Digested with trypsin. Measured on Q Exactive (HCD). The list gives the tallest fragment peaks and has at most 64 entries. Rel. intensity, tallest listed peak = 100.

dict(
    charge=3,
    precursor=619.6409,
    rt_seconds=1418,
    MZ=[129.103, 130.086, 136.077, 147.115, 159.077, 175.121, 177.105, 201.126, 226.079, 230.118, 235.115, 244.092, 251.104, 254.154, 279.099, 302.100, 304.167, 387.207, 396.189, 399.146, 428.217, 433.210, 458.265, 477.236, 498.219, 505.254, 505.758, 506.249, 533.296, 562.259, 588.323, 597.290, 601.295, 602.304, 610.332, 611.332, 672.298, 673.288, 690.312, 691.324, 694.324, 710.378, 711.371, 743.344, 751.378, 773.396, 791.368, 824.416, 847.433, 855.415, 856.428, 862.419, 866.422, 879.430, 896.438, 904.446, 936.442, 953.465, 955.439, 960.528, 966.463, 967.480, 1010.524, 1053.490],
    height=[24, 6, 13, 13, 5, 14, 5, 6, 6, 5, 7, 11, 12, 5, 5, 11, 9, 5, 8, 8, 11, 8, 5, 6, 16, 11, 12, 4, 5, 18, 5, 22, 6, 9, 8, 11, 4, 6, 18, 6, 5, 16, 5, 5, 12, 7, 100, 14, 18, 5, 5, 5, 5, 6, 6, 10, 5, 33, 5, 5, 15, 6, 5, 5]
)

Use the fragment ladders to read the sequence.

Precursor m/z = 619.6409, charge = 3+, neutral mass = 1855.901 Da.

Series: y; read from: C-terminus; start: water plus a proton (19.018):
y1 175.121: +156.103 = R
y2 304.167: +129.046 = E
y3 433.210: +129.043 = E
y4 562.259: +129.049 = E
y5 690.312: +128.053 = Q
y6 791.368: +101.056 = T
y7 904.446: +113.078 = L/I
Gap from the last y ion to MH+: 952.46 = a stretch that the mass alone does not identify

b series from the N-terminal end, starting value H+ (1.007):
b(n) 399.146: +398.139 = a stretch that the mass alone does not identify
b(n) 498.219: +99.073 = V
b(n) 597.290: +99.071 = V
b(n) 710.378: +113.088 = L/I
b(n) 824.416: +114.038 = N
b(n) 953.465: +129.049 = E

What the steps support is <398.139>VVLNELTQEEER; they leave the rest open. L stands for leucine or isoleucine, which have the same mass.

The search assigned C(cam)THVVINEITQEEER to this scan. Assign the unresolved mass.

C(cam)TH weighs 398.137, for the gap of 398.139.
Calculated mass 1855.873 Da; observed 1855.901 Da.

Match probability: 99%
Explained peaks:
m/z 175.121: y1
m/z 230.118: TQ internal
m/z 304.167: y2
m/z 396.189: y6²⁺
m/z 399.146: b3
m/z 433.210: y3
m/z 477.236: b8²⁺
m/z 498.219: b4
m/z 562.259: y4
m/z 597.290: b5
m/z 672.298: y5-H2O
m/z 673.288: y5-NH3
m/z 690.312: y5
m/z 710.378: b6
m/z 791.368: y6
m/z 824.416: b7
m/z 904.446: y7
m/z 936.442: b8-NH3
m/z 953.465: b8